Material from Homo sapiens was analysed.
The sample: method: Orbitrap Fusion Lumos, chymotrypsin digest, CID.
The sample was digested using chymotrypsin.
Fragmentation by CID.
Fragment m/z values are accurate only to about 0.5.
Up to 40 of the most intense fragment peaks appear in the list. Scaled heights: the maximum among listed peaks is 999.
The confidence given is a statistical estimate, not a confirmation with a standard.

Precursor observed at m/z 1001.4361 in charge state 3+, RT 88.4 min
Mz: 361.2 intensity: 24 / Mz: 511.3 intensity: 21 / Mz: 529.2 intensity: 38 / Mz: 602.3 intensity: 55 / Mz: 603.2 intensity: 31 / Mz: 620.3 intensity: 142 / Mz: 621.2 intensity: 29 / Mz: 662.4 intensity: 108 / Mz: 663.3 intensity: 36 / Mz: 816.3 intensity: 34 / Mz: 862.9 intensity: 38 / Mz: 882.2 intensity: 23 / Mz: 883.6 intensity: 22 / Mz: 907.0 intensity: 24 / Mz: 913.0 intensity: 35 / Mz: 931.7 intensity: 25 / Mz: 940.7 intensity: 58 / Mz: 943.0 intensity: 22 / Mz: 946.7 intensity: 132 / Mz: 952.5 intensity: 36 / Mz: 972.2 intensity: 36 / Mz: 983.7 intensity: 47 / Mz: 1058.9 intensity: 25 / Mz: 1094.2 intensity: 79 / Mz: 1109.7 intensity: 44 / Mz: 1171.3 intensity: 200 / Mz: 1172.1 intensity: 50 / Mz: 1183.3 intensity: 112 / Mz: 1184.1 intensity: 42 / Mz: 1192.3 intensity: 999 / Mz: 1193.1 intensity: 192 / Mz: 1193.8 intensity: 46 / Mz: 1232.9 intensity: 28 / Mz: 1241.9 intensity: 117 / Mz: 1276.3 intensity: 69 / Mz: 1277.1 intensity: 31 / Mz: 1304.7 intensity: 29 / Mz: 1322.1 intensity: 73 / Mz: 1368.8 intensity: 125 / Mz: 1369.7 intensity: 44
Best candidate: SGDTC[Carbamidomethyl]VPVGQC[Carbamidomethyl]GC[Carbamidomethyl]LHDDRYYPLGQTF (confidence 90%)
Modified residues: carbamidomethylation on C5, carbamidomethylation on C11 and carbamidomethylation on C13
Formula: C127H188N36O43S3
Calculated mass: 3001.2793 Da
Species: Homo sapiens
Annotation: 361.2 [b(4)] | 602.3 [b(6)-H2O] | 620.3 [b(6)] | 621.2 [b(6) iso1] | 662.4 [y(6)] | 663.3 [y(6) iso1] | 816.3 [b(8)] | 946.7 [b(25)^3] | 1094.2 [y(18)^2] | 1171.3 [b(20)^2] | 1183.3 [y(20)-H2O^2] | 1192.3 [y(20)^2] | 1241.9 [y(21)^2] | 1276.3 [b(22)^2] | 1304.7 [b(23)^2] | 1368.8 [b(24)^2]